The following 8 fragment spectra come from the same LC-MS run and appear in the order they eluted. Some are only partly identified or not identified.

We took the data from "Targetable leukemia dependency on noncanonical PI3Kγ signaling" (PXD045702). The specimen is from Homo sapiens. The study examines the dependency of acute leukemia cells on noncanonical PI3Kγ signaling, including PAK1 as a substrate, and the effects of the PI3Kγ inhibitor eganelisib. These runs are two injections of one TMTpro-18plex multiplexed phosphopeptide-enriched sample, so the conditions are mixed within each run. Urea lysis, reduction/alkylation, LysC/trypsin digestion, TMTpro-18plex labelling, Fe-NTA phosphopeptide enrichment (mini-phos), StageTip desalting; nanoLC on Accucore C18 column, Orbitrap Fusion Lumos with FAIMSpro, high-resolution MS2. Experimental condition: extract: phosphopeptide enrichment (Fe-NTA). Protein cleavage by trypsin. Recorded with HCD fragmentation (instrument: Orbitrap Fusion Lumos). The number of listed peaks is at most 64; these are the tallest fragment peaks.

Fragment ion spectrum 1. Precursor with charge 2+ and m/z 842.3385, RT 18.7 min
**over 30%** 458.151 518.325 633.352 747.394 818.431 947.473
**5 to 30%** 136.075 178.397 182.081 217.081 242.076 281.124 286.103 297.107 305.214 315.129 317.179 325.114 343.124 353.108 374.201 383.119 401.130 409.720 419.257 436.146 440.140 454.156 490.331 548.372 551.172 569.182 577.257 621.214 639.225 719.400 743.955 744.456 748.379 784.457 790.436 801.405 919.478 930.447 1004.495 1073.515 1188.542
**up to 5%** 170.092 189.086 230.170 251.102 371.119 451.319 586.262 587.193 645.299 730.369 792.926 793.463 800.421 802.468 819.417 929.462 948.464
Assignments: 136.08 immonium Y, 182.08 y1, 189.09 internal DT-28, 217.08 internal DT, 297.11 y2, 305.21 intact tag, 315.13 internal NAE, 419.26 b1, 490.33 a2, 518.33 b2, 633.35 b3, 639.23 y6-98, 719.40 a4, 730.37 b4-17, 747.39 b4, 790.44 a5, 800.42 b5-18, 801.41 b5-17, 818.43 b5, 919.48 a6, 929.46 b6-18, 930.45 b6-17, 947.47 b6, 1004.50 b7, 1073.52 b8-98, 1188.54 b9-98
Putative peptide: (tmtpro)-NVDNAEGS(ph)DTDY (confidence 95%)
Theoretical neutral mass: 1682.6633 Da; Explained intensity: 63%

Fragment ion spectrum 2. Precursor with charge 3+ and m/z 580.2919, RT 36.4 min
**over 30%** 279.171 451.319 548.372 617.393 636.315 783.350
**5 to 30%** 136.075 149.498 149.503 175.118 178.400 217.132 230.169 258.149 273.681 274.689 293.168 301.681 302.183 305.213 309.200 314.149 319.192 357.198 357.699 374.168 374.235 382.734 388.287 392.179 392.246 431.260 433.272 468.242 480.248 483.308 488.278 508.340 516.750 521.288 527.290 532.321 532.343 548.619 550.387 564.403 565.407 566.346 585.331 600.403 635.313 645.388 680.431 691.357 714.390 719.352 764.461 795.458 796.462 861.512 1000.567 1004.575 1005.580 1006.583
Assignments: 274.69 y2^2+, 305.21 intact tag, 309.20 y3-98^2+, 392.25 b1, 451.32 y1, 521.29 b2, 548.37 y2, 617.39 y3-98, 691.36 b4-18
Putative peptide: (tmtpro)-SETSWES(ph)PK(tmtpro) (confidence 95%)
Theoretical neutral mass: 1737.8472 Da; Explained intensity: 26%

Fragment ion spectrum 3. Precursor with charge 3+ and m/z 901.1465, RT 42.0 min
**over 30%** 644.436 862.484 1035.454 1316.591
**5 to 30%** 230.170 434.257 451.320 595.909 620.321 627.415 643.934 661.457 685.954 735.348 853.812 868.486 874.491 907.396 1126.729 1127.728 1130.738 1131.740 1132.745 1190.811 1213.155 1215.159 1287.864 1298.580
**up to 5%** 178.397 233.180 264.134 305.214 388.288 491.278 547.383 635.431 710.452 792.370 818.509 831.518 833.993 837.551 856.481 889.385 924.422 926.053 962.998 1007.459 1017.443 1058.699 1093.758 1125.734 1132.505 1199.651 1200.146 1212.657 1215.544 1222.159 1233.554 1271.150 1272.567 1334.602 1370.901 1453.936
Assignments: 305.21 intact tag, 434.26 b1, 451.32 y1, 491.28 b2, 547.38 y4^2+, 595.91 y5^2+, 620.32 b3, 627.42 internal PPK(tmtpro), 644.44 y6^2+, 661.46 y3, 685.95 y7-98^2+, 735.35 b4, 792.37 b5, 833.99 y9^2+, 837.55 internal PPK(tmtpro)PL, 868.49 precursor-98^3+, 889.39 b6-18, 907.40 b6, 1007.46 a7, 1017.44 b7-18, 1035.45 b7, 1093.76 y4, 1132.51 b8, 1190.81 y5, 1215.54 b9-18, 1233.55 b9, 1287.86 y6, 1316.59 b10-98, 1370.90 y7-98
Putative peptide: (tmtpro)-EGEDGDQPTT(ph)PPK(tmtpro)PLK(tmtpro) (confidence 99%)
Theoretical neutral mass: 2700.4193 Da; Explained intensity: 67%

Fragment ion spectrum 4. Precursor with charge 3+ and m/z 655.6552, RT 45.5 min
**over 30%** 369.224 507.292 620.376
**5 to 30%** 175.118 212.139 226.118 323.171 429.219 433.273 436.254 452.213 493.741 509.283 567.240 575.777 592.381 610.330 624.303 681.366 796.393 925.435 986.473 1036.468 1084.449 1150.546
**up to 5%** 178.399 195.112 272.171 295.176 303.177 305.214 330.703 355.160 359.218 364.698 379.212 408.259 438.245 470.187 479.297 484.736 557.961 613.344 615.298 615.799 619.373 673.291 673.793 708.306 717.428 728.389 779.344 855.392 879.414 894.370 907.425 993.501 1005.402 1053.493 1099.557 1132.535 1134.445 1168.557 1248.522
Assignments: 175.12 y1, 195.11 internal PP, 226.12 internal PQ, 272.17 y2, 305.21 intact tag, 323.17 internal PPQ, 355.16 internal PQE, 369.22 y3, 408.26 a1, 436.25 b1, 438.25 y4-98, 452.21 internal PPQE, 470.19 internal PQED, 479.30 a2, 507.29 b2, 509.28 y5-98, 567.24 y10-18^2+, 575.78 y11-98^2+, 592.38 a3, 610.33 y6-98, 620.38 b3, 624.30 y12-98^2+, 673.29 y12^2+, 673.79 y12^2+ 13C, 681.37 y7-98, 708.31 y6, 717.43 b4, 779.34 y7, 796.39 y8-98, 894.37 y8, 925.44 y9-98, 1005.40 y9-18, 1053.49 y10-98, 1134.45 y10-17, 1150.55 y11-98, 1248.52 y11
Putative peptide: (tmtpro)-MALPPQEDATAS(ph)PPR (confidence 99%)
Theoretical neutral mass: 1963.9399 Da; Explained intensity: 79%

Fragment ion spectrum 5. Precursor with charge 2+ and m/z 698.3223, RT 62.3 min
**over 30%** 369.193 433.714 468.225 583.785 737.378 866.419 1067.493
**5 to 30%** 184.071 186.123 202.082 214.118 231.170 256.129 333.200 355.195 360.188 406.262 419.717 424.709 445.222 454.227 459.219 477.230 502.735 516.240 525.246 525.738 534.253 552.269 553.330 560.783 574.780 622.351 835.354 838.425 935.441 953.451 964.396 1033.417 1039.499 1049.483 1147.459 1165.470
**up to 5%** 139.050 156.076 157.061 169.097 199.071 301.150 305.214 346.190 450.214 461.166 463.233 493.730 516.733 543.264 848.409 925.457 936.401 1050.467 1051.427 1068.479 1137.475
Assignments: 231.17 y2, 301.15 internal SNV, 305.21 intact tag, 406.26 b1, 553.33 b2, 622.35 b3-98, 737.38 b4-98, 835.35 b4, 866.42 b5-98, 936.40 a5, 953.45 b6-98, 964.40 b5, 1033.42 b6-18, 1051.43 b6, 1067.49 b7-98, 1137.48 a7, 1147.46 b7-18, 1165.47 b7
Putative peptide: (tmtpro)-TFS(ph)DESNVL (confidence 99%)
Theoretical neutral mass: 1394.6291 Da; Explained intensity: 39%

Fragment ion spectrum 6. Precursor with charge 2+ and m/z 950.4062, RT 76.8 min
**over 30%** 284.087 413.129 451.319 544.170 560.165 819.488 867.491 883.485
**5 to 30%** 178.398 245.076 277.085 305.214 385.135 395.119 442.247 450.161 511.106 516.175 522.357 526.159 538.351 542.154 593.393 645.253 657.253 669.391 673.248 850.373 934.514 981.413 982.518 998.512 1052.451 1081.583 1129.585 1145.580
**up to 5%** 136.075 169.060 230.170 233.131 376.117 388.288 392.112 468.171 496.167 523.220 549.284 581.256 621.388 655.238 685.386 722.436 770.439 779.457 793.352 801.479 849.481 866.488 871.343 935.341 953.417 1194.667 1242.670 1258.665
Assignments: 169.06 b2-98, 245.08 internal DE, 277.09 internal EM(ox), 284.09 b3-98, 305.21 intact tag, 392.11 internal DEM(ox), 413.13 b4-98, 451.32 y1, 511.11 b4, 523.22 internal M(ox)IFD, 538.35 y2, 560.17 b5-98, 669.39 y3, 673.25 b6-98, 770.44 y4, 849.48 y5-18, 867.49 y5, 935.34 b8-98, 982.52 y6, 1129.59 y7, 1242.67 y8
Putative peptide: (ac)-S(ph)GDEM(ox)IFDPTMSK(tmtpro) (confidence 99%)
Theoretical neutral mass: 1898.8004 Da; Explained intensity: 57%

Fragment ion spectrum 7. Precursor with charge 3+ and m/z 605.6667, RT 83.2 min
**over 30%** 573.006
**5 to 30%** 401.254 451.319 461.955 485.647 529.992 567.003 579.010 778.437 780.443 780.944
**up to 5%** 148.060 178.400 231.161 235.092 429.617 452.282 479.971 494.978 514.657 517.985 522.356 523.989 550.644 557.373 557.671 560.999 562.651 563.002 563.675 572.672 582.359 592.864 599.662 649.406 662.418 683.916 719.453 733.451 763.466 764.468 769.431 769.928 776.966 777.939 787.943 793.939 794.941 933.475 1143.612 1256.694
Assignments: 148.06 y1, 231.16 b1^2+, 235.09 y2, 557.37 b2-17, 573.01 precursor-98^3+, 592.86 b7-17^2+, 599.66 precursor-18^3+, 649.41 b8-17^2+, 933.48 y8-98, 1143.61 y10-98, 1256.69 y11-98
Putative peptide: (tmtpro)-RLPIFNRIS(ph)VSE (confidence 75%) / (tmtpro)-RLPIFNRISVS(ph)E (confidence 15%)

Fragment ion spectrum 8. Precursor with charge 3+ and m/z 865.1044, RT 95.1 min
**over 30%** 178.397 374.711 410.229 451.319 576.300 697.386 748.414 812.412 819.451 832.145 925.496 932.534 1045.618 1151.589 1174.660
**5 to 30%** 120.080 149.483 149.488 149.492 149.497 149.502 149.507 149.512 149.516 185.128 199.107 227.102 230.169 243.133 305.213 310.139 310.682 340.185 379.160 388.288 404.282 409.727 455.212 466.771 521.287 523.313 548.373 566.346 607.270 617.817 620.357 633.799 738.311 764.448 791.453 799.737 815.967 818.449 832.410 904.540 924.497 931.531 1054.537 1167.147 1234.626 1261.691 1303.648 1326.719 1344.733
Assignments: 185.13 internal AI, 199.11 internal PE-28, 227.10 internal PE, 243.13 internal IE, 305.21 intact tag, 340.19 internal PEL, 451.32 y1, 455.21 internal PELD, 521.29 b2, 566.35 y2, 576.30 y7^2+, 617.82 y8-98^2+, 620.36 b3, 697.39 y3, 748.41 b4, 791.45 a5, 812.41 y4, 819.45 b5, 904.54 a6, 925.50 y5, 932.53 b6, 1045.62 b7, 1054.54 y6, 1151.59 y7, 1174.66 b8, 1234.63 y8-98, 1261.69 b9, 1344.73 b10-98
Putative peptide: (tmtpro)-SEVQAIIEST(ph)PELDMDK(tmtpro) (confidence 98%)
Theoretical neutral mass: 2592.2891 Da; Explained intensity: 61%